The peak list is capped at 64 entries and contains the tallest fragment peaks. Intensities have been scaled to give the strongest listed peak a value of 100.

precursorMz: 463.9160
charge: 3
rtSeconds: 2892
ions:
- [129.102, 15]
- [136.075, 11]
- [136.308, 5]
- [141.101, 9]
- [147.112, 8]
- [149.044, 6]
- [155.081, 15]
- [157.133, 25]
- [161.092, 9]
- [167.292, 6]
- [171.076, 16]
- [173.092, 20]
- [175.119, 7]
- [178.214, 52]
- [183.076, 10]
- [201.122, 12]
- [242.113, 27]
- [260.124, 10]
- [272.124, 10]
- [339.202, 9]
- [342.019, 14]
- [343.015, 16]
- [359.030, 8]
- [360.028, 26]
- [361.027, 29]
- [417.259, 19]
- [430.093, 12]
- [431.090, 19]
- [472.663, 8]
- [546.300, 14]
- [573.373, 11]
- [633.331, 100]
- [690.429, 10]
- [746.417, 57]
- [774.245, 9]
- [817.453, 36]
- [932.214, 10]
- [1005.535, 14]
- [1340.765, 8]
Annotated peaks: 175.119 y1+ +R, 417.259 y2+ +K[+114.0429], 546.300 y3+ +E, 633.331 y4+ +S, 746.417 y5+ +L, 817.453 y6+ +A, 1005.535 y8+ +ST, 272.124 b3+ +EAA, 183.076 b2-H2O+, 173.092 a2+, 201.122 internal LS, 242.113 internal STA-H2O, 260.124 internal STA
Interpretation: EAALSTALSEK[+114.0429]R
P(correct): 0.99
Elemental formula: C57H100N18O22 | Monoisotopic mass: 1388.7260 Da | Error: +0.2 ppm | Share of listed intensity explained: 48% | Bonds covered: 8 of 11 | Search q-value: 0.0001 | From protein: Prelamin-A/C (LMNA, P02545) | Location: 145-156 | Precursor neutral mass: 1388.726 Da | Residues whose order the peaks leave open: E1-A3, S5-T6

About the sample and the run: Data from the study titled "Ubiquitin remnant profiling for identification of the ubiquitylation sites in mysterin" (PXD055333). The sample derives from Homo sapiens. Sample details: strain: HEK293T; material: cells; genotype: mysterin RING finger and ATPase mutant (H4014N/K2426A/K2775A) overexpression; extract: K-ε-GG ubiquitin remnant peptide enrichment. Proteins were digested with trypsin. Instrument = Orbitrap Fusion Lumos; fragmentation = HCD.